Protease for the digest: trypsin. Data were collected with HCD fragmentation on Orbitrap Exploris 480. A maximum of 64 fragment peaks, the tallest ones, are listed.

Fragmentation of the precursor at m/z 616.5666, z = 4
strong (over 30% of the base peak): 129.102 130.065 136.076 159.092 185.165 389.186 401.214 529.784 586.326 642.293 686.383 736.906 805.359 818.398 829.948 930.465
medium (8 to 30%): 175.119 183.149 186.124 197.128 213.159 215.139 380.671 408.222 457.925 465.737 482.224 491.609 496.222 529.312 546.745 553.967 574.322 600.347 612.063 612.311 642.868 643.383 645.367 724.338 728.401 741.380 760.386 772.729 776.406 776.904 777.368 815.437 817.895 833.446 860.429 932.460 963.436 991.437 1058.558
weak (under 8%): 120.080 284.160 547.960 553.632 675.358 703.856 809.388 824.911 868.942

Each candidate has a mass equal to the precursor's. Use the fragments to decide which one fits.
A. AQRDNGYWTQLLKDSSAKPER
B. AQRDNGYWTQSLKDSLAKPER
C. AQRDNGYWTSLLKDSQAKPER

C, peptide AQRDNGYWTSLLKDSQAKPER.

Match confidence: 99%
Annotation: 136.076 = Imm-Y, 159.092 = Imm-W, 175.119 = y1, 401.214 = y3, 408.222 = y7++, 457.925 = y12+++, 465.737 = y8++, 491.609 = y13+++, 496.222 = b8++, 529.312 = y4, 529.784 = y9++, 546.745 = b9++, 553.632 = y14+++, 553.967 = y14+++ iso1, 586.326 = y10++, 600.347 = y5, 612.063 = p-H2O++++, 612.311 = p-NH3++++, 642.293 = b6, 642.868 = y11++, 686.383 = y12++, 728.401 = y6, 736.906 = y13++, 777.368 = a7, 805.359 = b7, 815.437 = y7, 824.911 = b14++, 829.948 = y14++, 930.465 = y8, 932.460 = b16++, 991.437 = b8, 1058.558 = y9